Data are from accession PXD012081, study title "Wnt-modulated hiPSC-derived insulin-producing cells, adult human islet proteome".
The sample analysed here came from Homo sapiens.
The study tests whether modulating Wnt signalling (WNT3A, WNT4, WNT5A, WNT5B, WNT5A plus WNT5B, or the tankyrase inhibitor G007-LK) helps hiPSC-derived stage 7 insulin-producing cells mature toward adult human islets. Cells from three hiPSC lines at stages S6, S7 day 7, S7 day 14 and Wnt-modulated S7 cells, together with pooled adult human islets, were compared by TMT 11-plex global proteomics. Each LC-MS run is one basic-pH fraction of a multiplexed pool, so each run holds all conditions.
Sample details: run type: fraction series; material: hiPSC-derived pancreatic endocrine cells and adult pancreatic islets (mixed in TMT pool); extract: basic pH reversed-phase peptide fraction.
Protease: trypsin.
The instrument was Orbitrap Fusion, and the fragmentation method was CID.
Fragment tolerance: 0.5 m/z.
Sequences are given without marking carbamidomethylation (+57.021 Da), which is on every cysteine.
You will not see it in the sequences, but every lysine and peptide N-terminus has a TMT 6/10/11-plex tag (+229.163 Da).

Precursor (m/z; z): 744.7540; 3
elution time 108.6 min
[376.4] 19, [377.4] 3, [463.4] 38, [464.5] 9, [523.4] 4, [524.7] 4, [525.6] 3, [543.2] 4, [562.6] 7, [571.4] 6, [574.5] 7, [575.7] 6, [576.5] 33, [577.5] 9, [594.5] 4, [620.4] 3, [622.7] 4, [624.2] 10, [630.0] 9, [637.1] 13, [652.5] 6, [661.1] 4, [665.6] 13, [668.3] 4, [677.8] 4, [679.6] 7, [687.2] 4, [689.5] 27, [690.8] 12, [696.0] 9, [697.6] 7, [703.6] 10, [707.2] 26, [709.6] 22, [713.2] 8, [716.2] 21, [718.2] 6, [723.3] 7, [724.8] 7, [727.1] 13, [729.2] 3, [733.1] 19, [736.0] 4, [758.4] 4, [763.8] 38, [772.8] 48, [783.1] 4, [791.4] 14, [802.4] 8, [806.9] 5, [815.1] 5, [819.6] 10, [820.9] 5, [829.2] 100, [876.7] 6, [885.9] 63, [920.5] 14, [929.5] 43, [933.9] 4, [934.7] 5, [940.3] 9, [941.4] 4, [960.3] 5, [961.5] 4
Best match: THSLGGGTGSGMGTLLISK
Confidence: 75%
Next best: THSLGGGTGSGMGTLLLSK (20%)
Leucine and isoleucine cannot be told apart here.
Neutral mass: 2231.240 Da
Matched peaks, assuming the first:
mz,ion
829.2,b16++
885.9,b17++
772.8,b15++
929.5,b18++
463.4,y2
763.8,b15-H2O++
576.5,y3
689.5,y4
716.2,b14++
376.4,y1
665.6,b13++
637.1,b12++
577.5,y3 isotope
464.5,y2 isotope
571.4,b11++
783.1,y15++
377.4,y1 isotope